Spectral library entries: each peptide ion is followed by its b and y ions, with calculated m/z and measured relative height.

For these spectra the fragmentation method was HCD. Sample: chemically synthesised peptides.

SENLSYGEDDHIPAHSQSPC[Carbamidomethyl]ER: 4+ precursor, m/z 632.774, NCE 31
175.119	67	y1
217.082	637	b2
281.126	18	y4++
331.125	416	b3
444.209	91	b4
473.558	21	y12+++
500.717	140	y8++
511.900	58	y13+++
531.241	47	b5
536.235	20	y9++
550.243	56	y14+++
561.245	133	y4
584.762	389	y10++
593.257	59	y15+++
612.264	436	y16+++
641.304	152	y11++
648.277	160	y5
666.618	529	y17+++
695.629	999	y18+++
709.833	98	y12++
733.324	258	y19+++
767.347	79	y13++
771.338	172	y20+++
776.336	107	y6
824.860	80	y14++
863.368	231	y7
889.382	92	y15++
917.892	475	y16++
999.424	207	y17++
1000.427	148	y8
1042.940	296	y18++
1168.516	322	y10

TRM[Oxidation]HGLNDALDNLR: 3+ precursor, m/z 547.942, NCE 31
175.119	371	y1
271.629	204	b4++
288.203	86	y2
300.140	670	b5++
315.682	52	y5++
356.682	315	b6++
402.246	422	y3
405.191	67	b3
413.703	345	b7++
465.736	37	y8++
471.217	999	b8++
506.735	400	b9++
517.273	865	y4
542.250	700	b4
563.277	93	b10++
599.272	276	b5
619.318	34	y11++
620.791	65	b11++
630.357	881	y5
677.812	52	b12++
692.836	53	y12++
701.394	635	y6
712.356	108	b6
816.421	415	y7
826.399	62	b7
930.464	478	y8
941.426	67	b8
1012.463	46	b9
1043.548	49	y9
1100.569	44	y10

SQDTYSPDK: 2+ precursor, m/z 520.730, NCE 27
147.113	104	y1
216.098	413	b2
262.140	21	y2
331.125	80	b3
359.193	177	y3
432.173	20	b4
446.225	149	y4
477.214	41	y8++
609.288	125	y5
710.336	205	y6
825.362	999	y7

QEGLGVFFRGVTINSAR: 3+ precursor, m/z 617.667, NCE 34
175.119	93	y1
246.156	11	y2
258.108	40	b2
315.130	26	b3
333.188	14	y3
447.231	47	y4
487.281	30	y9++
560.315	35	y5
560.815	85	y10++
595.819	10	b11++
634.349	446	y11++
661.363	91	y6
683.883	169	y12++
712.394	999	y13++
760.431	19	y7
768.936	91	y14++
797.447	683	y15++
803.423	4	b15++
817.453	94	y8
861.968	116	y16++

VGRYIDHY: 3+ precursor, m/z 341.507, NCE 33
182.081	656	y1
313.198	171	b3
319.140	960	y2
434.167	344	y3
462.222	999	y7++
547.251	113	y4
704.373	170	b6
710.314	136	y5